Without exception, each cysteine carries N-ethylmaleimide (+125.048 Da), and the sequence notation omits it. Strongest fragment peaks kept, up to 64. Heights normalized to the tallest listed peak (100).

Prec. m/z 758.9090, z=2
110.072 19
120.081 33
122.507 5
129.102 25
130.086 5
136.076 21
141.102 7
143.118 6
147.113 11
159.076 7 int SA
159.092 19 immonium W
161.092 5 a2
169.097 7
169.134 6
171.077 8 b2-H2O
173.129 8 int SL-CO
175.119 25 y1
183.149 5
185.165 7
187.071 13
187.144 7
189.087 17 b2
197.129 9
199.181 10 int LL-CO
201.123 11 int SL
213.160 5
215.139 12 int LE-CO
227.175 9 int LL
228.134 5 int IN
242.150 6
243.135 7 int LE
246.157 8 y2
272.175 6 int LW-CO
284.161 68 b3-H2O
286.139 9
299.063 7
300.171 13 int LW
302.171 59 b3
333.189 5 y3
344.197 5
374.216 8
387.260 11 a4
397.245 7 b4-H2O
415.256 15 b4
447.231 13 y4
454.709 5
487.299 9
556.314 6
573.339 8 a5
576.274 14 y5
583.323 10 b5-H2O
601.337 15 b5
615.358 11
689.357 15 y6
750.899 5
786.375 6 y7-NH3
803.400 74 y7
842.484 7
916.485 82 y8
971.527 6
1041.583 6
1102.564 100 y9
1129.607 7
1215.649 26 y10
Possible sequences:
#1 TSLLWINLENSAR - very high
Elemental formula: C67H109N19O21
Calculated mass: 1515.8045 Da
Cleavages seen: 11 of 12
Source protein: Phosphoribosylformylglycinamidine synthase (Pfas, P35421)
Residues: 859-871
Observed mass: 1515.803 Da

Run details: Species sampled: Drosophila melanogaster. Conditions of this sample: strain: S2R+; material: cells; genotype: control knockdown (lacZ dsRNA). The proteins were cleaved with trypsin. Instrument: Q Exactive Plus, HCD.